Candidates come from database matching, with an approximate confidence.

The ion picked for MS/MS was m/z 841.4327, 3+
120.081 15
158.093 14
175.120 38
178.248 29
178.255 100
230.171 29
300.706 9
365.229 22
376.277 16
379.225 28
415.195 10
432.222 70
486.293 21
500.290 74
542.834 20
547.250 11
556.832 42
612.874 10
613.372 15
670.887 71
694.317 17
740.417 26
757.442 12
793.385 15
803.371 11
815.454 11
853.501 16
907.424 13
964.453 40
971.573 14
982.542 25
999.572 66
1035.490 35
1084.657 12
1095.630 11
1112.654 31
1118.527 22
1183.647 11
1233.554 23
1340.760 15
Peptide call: (+229.16)-LREEIELLDM(+15.99)AGNVFDQER
How sure: high, 99%
Mods: a TMT 6/10/11-plex tag on the N-terminus and oxidation on M10
Matched intensity: 76%
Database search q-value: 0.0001
Residues the ladder does not order: L1-E4, I5-E6, Q17-E18
Fragment assignments: 500.290 [b_6++] | 670.887 [b_9++] | 432.222 [y_3] | 999.572 [b_6] | 556.832 [b_7++] | 964.453 [y_8] | 175.120 [y_1] | 1035.490 [y_9] | 1112.654 [b_7] | 230.171 [intact tag] | 379.225 [b_4++] | 740.417 [b_4-NH3] | 982.542 [b_6-NH3] | 1233.554 [y_11-CH4SO] | 1118.527 [y_10-CH4SO] | 694.317 [y_5] | 853.501 [b_5-NH3] | 1340.760 [b_9] | 793.385 [y_6] | 613.372 [b_8++] | 120.081 [imm F] | 971.573 [a_6] | 158.093 [y_1-NH3] | 907.424 [y_7] | 1084.657 [a_7] | 757.442 [b_4] | 547.250 [y_4] | 1095.630 [b_7-NH3] | 415.195 [y_3-NH3]

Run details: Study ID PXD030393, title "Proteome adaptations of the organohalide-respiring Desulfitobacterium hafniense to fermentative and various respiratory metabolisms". In terms of species, the sample is from Desulfitobacterium hafniense DCB-2. Sample details: strain: DCB-2; material: cells; extract: OFF-Gel peptide fraction; fraction: 01. Digestion enzyme: trypsin. Peptides were fragmented with HCD and the spectra were recorded on Orbitrap Fusion Lumos.